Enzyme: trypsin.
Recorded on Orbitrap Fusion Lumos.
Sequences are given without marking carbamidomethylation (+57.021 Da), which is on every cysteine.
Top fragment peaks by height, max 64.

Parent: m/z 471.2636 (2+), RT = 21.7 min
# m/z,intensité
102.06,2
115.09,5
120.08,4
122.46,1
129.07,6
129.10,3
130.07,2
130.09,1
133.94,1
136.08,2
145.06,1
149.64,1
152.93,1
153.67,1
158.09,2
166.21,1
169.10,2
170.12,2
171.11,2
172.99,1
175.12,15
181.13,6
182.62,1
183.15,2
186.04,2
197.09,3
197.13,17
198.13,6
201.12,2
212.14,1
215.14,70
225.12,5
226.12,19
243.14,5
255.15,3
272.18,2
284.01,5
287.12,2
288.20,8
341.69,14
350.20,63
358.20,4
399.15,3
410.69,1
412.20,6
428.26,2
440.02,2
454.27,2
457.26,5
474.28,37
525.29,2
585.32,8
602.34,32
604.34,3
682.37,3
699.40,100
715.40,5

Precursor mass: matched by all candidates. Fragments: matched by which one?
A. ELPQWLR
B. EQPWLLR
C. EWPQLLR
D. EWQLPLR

ELPQWLR, labeled A.

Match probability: 0.99
Interpreted peaks:
y1+	175.12
y2+	288.20
y3+	474.28
y4+	602.34
y5+	699.40
y5++	350.20
b2+	243.14
y1-NH3+	158.09
y3-NH3+	457.26
y4-NH3+	585.32
y5-NH3+	682.37
y5-NH3++	341.69
b2-H2O+	225.12
a1+	102.06
a2+	215.14
internal PQ-CO	198.13
internal PQ	226.12
internal PQW	412.20
internal LPQW	525.29